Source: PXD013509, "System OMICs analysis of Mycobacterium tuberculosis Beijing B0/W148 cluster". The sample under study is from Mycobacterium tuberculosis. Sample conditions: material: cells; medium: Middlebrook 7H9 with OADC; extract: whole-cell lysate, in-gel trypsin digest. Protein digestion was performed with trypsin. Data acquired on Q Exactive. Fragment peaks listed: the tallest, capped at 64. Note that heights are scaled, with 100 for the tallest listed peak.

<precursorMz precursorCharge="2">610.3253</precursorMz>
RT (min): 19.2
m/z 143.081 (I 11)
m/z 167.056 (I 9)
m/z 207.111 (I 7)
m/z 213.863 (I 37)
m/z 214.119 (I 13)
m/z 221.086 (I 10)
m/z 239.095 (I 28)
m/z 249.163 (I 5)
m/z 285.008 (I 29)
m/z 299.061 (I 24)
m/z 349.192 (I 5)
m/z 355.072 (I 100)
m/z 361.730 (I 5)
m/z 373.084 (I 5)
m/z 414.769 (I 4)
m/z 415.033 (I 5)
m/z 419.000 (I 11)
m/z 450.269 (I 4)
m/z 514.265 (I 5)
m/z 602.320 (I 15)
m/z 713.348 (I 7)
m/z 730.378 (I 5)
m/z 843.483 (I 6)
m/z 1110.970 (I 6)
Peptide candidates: {"AAAYLQAQGQAK": "90%"}
Share of listed intensity explained: 18%
Protein match: Uncharacterized protein Rv1488 (Rv1488, P9WPR9)
Protein positions: 244-255
Ion assignments:
- b2, 143.08
- b3, 214.12
- y5-NH3, 514.27
- y6, 602.32
- y7-NH3, 713.35
- y7, 730.38
- y8, 843.48